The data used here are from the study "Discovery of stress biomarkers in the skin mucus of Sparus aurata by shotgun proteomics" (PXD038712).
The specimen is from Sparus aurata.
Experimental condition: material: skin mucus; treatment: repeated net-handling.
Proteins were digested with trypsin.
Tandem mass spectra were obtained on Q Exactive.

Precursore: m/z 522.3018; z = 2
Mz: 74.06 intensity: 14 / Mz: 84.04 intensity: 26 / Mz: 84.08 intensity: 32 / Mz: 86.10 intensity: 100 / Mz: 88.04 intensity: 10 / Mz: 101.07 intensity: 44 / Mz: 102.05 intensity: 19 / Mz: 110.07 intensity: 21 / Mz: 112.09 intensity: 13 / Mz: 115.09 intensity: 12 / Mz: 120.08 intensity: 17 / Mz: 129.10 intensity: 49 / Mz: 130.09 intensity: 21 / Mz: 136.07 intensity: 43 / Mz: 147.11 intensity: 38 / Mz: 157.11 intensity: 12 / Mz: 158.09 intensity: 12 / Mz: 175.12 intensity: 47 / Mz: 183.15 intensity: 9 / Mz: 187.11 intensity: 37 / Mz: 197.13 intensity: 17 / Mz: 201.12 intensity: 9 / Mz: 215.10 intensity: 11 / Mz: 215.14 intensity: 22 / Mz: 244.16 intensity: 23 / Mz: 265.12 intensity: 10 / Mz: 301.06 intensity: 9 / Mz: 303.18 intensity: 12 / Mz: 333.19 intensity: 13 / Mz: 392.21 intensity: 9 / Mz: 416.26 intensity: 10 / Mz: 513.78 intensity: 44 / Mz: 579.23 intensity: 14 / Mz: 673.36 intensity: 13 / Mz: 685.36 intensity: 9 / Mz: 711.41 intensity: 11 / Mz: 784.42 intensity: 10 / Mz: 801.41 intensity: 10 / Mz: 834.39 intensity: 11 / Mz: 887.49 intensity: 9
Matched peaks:
immonium E-H2O	84.04
immonium L/I	86.10
immonium E	102.05
immonium R-NH3	112.09
y1-H2O	157.11
y1-NH3	158.09
y1	175.12
y3	333.19
parent-NH3^2+	513.78
b6	711.41
y8	887.49
Candidate sequences:
#1 RNVLVESAR	90%
PTMs: none | Calculated mass: 1042.5883 Da | Matched intensity: 36% | Cleavages seen: 3 of 8 | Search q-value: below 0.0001 | Species: Sparus aurata | Measured neutral mass: 1042.589 Da